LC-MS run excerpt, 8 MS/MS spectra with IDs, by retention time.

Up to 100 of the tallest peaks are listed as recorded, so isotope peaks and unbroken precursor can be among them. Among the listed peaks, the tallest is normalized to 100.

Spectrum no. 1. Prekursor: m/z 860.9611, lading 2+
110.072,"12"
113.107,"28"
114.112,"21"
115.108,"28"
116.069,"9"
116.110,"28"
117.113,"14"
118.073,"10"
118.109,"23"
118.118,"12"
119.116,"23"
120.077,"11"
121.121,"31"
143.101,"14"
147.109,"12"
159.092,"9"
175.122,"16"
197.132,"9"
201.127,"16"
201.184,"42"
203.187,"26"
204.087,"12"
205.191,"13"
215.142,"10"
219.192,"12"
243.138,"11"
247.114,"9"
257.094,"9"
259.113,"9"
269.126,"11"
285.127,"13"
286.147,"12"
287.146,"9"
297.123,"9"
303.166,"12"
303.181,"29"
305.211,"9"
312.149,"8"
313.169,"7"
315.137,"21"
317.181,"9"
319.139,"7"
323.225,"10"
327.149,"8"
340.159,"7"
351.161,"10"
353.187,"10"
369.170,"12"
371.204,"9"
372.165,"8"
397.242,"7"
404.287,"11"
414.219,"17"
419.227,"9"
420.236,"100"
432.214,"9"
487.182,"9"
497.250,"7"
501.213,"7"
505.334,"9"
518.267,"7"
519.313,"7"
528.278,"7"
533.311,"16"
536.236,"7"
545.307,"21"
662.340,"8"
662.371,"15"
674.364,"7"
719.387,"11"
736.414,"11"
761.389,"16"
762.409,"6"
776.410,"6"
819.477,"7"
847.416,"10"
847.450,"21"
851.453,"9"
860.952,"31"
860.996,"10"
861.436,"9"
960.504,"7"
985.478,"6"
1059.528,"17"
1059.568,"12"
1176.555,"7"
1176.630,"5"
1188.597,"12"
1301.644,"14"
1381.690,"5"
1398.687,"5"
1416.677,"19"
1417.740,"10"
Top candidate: (itraq8)-DLEGQLSELEQR (confidence 0.99)
Explained intensity: 46%
Stretches of unproven order: S7-E8
Ions assigned: tag reporter (113.107) | tag reporter (114.112) | tag reporter (115.108) | tag reporter (116.110) | tag reporter (117.113) | tag reporter (118.109) | tag reporter (118.118) | tag reporter (119.116) | tag reporter (121.121) | y1 (175.122) | y2-NH3 (286.147) | y2 (303.181) | y3-H2O (414.219) | b1 (420.236) | y3 (432.214) | a2 (505.334) | y4-NH3 (528.278) | y4 (545.307) | b3 (662.371) | b4 (719.387) | y6 (761.389) | b5 (847.450) | precursor^2 (860.952) | y8-NH3 (985.478) | y9 (1059.528) | b8 (1176.630) | y10 (1188.597) | y11 (1301.644)

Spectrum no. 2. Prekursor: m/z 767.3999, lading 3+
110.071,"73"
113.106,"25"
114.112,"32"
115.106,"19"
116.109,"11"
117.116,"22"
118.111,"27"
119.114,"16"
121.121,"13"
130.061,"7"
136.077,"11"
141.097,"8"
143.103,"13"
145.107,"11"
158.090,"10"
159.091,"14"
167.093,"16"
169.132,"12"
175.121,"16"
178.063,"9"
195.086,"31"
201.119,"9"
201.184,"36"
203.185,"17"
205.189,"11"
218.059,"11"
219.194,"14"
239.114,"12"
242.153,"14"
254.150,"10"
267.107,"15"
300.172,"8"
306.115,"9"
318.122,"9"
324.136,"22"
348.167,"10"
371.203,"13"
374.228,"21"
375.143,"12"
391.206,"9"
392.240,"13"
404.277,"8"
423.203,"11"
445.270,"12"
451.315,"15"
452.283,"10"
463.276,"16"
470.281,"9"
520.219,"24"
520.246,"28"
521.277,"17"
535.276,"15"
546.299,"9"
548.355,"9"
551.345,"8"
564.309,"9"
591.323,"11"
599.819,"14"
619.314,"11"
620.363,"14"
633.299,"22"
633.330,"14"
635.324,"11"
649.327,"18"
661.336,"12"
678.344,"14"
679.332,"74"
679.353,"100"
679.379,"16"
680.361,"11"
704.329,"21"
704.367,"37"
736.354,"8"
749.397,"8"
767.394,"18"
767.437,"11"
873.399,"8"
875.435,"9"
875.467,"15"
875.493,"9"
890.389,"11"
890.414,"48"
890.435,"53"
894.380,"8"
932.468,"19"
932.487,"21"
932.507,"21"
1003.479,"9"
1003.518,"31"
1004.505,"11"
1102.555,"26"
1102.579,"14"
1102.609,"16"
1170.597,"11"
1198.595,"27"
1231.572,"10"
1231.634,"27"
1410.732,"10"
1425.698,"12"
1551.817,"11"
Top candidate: (itraq8)-SATDPVGHEVIWALGAGC(cam)R (confidence 0.99)
Explained intensity: 49%
Stretches of unproven order: T3-D4, P5-V6, W12-A13, G15-C18
Ions assigned: imm H (110.071) | tag reporter (113.106) | tag reporter (114.112) | tag reporter (115.106) | tag reporter (116.109) | tag reporter (117.116) | tag reporter (118.111) | tag reporter (119.114) | tag reporter (121.121) | y1-NH3 (158.090) | imm W (159.091) | y1 (175.121) | int(PVG) (254.150) | y2-NH3 (318.122) | int(IWA) (371.203) | y3-NH3 (375.143) | int(PVGH) (391.206) | b1 (392.240) | b2-H2O (445.270) | b2 (463.276) | y5 (520.219) | int(PVGHE) (520.246) | b8^2 (535.276) | int(PVGHEV) (619.314) | y6 (633.299) | b10^2 (649.327) | b4-H2O (661.336) | b4 (679.353) | b4 M+1 (680.361) | precursor^3 (767.394) | y8-NH3 (873.399) | b6 (875.467) | y8 (890.435) | b7 (932.507) | y9 (1003.518) | y10 (1102.579) | a9 (1170.597) | b9 (1198.595) | y11 (1231.634) | b11 (1410.732) | y13 (1425.698)

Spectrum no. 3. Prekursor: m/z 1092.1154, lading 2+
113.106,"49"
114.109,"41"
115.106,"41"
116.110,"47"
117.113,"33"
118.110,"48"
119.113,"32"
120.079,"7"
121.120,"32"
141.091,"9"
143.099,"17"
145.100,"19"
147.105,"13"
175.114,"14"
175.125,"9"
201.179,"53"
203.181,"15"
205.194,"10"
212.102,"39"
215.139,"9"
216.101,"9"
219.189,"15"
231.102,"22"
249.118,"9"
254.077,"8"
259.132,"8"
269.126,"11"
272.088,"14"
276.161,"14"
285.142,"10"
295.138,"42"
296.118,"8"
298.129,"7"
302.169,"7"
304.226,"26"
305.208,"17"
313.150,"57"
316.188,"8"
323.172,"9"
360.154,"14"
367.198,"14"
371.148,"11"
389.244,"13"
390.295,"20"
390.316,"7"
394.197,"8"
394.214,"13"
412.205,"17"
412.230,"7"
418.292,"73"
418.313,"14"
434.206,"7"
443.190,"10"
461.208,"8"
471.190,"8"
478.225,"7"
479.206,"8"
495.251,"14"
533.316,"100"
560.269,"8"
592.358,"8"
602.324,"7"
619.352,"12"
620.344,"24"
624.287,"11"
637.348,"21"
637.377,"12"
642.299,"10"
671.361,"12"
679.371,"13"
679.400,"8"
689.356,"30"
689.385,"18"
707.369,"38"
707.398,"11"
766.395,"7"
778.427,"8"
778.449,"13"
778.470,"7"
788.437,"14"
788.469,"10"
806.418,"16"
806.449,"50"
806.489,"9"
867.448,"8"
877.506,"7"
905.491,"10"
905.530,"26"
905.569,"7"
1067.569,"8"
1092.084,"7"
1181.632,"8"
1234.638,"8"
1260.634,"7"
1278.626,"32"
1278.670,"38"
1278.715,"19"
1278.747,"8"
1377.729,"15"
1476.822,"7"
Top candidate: (itraq8)-LDSSVVPNTVTEFTITR (confidence 0.99)
Explained intensity: 52%
Stretches of unproven order: T9-V10, F13-T14, T16-R17
Ions assigned: tag reporter (113.106) | tag reporter (114.109) | tag reporter (115.106) | tag reporter (116.110) | tag reporter (117.113) | tag reporter (118.110) | tag reporter (119.113) | tag reporter (121.120) | y2 (276.161) | int(PNT-H2O) (295.138) | int(TVT) (302.169) | intact tag (305.208) | int(PNT) (313.150) | y3 (389.244) | a1 (390.295) | b1 (418.292) | b2 (533.316) | a3 (592.358) | y5-H2O (619.352) | b3 (620.344) | y5 (637.377) | y12^2 (689.385) | b4 (707.398) | y6 (766.395) | b5-H2O (788.437) | b5 (806.449) | y7 (867.448) | b6 (905.530) | y9 (1067.569) | precursor^2 (1092.084) | y10 (1181.632) | y11-H2O (1260.634) | y11 (1278.670) | y12 (1377.729) | y13 (1476.822)

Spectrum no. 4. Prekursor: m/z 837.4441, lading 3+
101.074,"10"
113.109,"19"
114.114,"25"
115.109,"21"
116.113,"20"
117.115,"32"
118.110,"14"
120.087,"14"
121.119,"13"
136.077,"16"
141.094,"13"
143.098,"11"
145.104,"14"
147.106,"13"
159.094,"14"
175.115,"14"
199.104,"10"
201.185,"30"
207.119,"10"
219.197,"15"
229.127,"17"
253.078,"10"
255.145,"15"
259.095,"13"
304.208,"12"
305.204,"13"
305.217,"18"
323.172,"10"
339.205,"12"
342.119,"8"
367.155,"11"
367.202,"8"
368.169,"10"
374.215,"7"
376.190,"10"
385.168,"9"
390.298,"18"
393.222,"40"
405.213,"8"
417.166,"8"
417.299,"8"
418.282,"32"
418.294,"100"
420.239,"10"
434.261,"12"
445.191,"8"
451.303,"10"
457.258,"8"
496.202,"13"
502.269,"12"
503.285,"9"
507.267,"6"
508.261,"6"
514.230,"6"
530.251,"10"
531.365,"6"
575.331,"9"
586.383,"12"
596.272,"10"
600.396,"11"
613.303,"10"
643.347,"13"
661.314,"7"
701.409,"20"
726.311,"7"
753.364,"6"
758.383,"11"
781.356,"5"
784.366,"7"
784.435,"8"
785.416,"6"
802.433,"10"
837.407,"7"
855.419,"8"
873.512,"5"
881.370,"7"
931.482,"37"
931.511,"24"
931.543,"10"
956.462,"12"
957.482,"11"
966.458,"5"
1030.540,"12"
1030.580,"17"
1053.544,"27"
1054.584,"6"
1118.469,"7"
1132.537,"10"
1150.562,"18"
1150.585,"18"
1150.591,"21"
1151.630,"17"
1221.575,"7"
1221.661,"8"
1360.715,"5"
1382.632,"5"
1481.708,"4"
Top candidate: (itraq8)-LPADTEVVC(cam)APPTAYIDFAR (confidence 0.99)
Explained intensity: 41%
Stretches of unproven order: P2-A3, T5-E6, V8-A10, P12-T13, A14-I16, F18-A19
Ions assigned: tag reporter (113.109) | tag reporter (114.114) | tag reporter (115.109) | tag reporter (116.113) | tag reporter (117.115) | tag reporter (118.110) | tag reporter (121.119) | imm Y (136.077) | y1 (175.115) | y2-NH3 (229.127) | y3-NH3 (376.190) | a1 (390.298) | y3 (393.222) | b1 (418.294) | int(DTEV) (445.191) | y4 (508.261) | b3 (586.383) | int(PPTAYI) (643.347) | int(PTAYID) (661.314) | b4 (701.409) | b5-H2O (784.435) | y7 (855.419) | b6 (931.511) | b7 (1030.580) | y9 (1053.544) | y10 (1150.591) | b10 (1360.715)

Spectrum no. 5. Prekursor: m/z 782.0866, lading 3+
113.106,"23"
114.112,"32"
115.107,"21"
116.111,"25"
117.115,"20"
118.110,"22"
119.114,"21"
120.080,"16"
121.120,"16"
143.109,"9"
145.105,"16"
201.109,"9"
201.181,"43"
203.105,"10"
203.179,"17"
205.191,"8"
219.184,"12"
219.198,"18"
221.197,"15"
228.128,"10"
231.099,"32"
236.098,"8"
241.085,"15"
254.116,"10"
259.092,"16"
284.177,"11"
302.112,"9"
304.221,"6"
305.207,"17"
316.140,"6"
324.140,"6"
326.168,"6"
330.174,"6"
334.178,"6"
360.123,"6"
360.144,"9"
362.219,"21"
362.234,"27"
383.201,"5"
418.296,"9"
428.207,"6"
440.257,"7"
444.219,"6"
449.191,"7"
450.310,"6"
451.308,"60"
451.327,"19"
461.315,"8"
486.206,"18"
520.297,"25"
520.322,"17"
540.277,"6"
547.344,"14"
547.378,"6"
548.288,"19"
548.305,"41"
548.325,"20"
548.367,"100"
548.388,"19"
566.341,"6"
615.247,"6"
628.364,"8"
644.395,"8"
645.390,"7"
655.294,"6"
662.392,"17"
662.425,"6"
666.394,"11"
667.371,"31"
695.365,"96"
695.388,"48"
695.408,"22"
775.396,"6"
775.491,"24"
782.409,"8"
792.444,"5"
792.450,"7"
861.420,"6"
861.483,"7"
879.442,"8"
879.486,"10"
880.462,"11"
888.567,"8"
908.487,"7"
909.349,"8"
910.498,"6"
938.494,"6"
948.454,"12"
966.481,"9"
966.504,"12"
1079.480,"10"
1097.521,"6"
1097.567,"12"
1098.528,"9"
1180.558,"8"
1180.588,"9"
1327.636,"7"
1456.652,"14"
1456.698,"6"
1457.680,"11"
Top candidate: (itraq8)-GWFPSSMTEEILNPK(itraq8) (confidence 0.99)
Explained intensity: 34%
Stretches of unproven order: T8-E9, P14-K15
Ions assigned: tag reporter (113.106) | tag reporter (114.112) | tag reporter (115.107) | tag reporter (116.111) | tag reporter (117.115) | tag reporter (118.110) | tag reporter (119.114) | tag reporter (121.120) | b1 (362.234) | a2 (520.322) | b2 (548.305) | y2 (548.367) | y3-NH3 (645.390) | y3 (662.425) | b3 (695.388) | y4 (775.491) | b4 (792.444) | y5 (888.567) | b6 (966.504) | b7 (1097.521) | b8-H2O (1180.588) | b9 (1327.636) | b10 (1456.652)

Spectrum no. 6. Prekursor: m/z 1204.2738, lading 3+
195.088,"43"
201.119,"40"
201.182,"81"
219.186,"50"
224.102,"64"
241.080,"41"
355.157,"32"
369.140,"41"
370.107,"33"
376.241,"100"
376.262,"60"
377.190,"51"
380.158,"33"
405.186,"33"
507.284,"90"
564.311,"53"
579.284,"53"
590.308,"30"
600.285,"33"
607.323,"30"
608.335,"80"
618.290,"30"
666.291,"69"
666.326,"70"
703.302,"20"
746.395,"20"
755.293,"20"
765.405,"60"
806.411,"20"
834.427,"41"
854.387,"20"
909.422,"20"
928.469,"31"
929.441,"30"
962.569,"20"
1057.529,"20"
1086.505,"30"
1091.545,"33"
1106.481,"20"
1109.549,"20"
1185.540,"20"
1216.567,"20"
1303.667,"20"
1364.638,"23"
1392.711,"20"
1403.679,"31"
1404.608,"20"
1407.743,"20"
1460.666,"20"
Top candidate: (itraq8)-AMTPEQEETASLLSSVTQGMESAYVSPSGYR (confidence 0.90)
Explained intensity: 34%
Stretches of unproven order: P4-E5, Q6-E7, E8-E21, S22-A23, Y24-V25, P27-R31
Ions assigned: int(PEQ) (355.157) | b1 (376.241) | y3-H2O (377.190) | b2 (507.284) | y5 (579.284) | b3 (608.335) | y6 (666.326) | b5 (834.427) | y8 (928.469) | y20-H2O^2 (1057.529) | y10 (1086.505) | b7 (1091.545)

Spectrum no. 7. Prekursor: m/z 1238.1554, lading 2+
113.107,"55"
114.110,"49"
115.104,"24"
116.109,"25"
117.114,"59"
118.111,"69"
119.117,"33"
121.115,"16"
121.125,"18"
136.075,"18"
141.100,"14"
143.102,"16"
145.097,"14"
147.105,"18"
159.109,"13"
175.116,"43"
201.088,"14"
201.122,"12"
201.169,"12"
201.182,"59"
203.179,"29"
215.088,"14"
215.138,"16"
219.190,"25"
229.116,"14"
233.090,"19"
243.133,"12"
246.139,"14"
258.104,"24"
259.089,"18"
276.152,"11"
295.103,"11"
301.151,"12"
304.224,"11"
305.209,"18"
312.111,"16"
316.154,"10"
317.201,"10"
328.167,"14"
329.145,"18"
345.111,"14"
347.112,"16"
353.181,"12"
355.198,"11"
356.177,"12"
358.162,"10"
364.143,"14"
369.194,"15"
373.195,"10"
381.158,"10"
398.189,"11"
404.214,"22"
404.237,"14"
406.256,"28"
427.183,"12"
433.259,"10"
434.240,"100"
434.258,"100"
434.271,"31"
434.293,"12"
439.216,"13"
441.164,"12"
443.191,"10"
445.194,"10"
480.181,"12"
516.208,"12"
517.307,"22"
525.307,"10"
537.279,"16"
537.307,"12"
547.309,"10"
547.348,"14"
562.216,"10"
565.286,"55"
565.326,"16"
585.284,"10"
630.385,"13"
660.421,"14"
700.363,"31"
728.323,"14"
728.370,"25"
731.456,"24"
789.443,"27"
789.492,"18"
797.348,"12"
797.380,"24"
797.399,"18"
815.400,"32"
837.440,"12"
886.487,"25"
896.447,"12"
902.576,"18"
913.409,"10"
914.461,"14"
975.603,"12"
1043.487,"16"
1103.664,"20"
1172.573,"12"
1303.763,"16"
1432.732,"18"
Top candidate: (itraq8)-EMYSVEEAEQLMTLISAAR (confidence 0.99)
Explained intensity: 42%
Stretches of unproven order: E7-T13, S16-A18
Ions assigned: tag reporter (113.107) | tag reporter (114.110) | tag reporter (115.104) | tag reporter (116.109) | tag reporter (117.114) | tag reporter (118.111) | tag reporter (119.117) | tag reporter (121.115) | imm Y (136.075) | y1 (175.116) | intact tag (305.209) | int(AEQ) (329.145) | y4 (404.214) | a1 (406.256) | b1 (434.258) | y5 (517.307) | a2 (537.307) | b2 (565.286) | y6 (630.385) | a3 (700.363) | b3 (728.370) | b4-H2O (797.380) | b4 (815.400) | b5-H2O (896.447) | b5 (914.461) | b6 (1043.487) | y13 (1432.732)

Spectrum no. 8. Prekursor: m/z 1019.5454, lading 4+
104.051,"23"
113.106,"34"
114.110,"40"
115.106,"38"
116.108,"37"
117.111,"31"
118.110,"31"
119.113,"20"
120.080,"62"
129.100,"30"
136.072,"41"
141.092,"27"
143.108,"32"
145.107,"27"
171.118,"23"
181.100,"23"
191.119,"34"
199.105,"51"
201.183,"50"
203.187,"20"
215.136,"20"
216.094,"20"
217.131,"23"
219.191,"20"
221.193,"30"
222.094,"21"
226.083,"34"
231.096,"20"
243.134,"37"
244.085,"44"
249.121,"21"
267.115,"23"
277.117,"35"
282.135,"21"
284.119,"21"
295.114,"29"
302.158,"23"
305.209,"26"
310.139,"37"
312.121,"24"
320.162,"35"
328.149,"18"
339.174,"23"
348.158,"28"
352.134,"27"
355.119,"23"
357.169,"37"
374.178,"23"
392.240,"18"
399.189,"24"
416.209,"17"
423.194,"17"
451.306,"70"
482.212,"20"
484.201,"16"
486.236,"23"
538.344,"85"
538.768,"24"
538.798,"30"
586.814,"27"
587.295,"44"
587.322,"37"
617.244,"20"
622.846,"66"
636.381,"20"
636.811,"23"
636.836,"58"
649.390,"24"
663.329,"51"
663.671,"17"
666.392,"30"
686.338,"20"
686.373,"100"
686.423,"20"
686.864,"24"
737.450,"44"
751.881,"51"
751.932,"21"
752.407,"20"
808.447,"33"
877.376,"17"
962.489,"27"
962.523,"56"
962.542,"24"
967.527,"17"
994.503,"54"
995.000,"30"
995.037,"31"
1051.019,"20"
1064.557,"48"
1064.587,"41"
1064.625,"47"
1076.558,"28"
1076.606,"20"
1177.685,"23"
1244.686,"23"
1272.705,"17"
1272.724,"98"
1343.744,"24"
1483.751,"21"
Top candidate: (itraq8)-SAIRDDNPVVMLENELMYGVAFELPTEAQSK(itraq8) (confidence 0.90)
Explained intensity: 35%
Stretches of unproven order: A2-D6, M11-L12, E13-E15, L16-E23, T26-E27, A28-Q29, S30-K31
Ions assigned: imm M (104.051) | tag reporter (113.106) | tag reporter (114.110) | tag reporter (115.106) | tag reporter (116.108) | tag reporter (117.111) | tag reporter (118.110) | tag reporter (119.113) | int(PTE-H2O) (310.139) | int(YGV) (320.162) | int(PTE) (328.149) | int(AFE) (348.158) | int(MYG) (352.134) | b1 (392.240) | int(PTEA) (399.189) | y2 (538.344) | b8^2 (587.322) | b9^2 (636.836) | y3-NH3 (649.390) | b10^2 (686.373) | y4 (737.450) | b12^2 (808.447) | b6 (962.523) | y6 (967.527) | b15^2 (994.503) | b15^2 M+1 (995.000) | y7 (1064.587) | b7 (1076.558) | y8 (1177.685) | a9 (1244.686) | b9 (1272.705)

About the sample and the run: The sample comes from Rattus norvegicus. Experimental condition: strain: Sprague-Dawley; material: whole brain tissue; time: 24 h after surgery; mixed groups: cecal ligation and puncture sepsis and sham surgery. Enzymatic digestion was performed using trypsin. Instrument: TripleTOF 5600.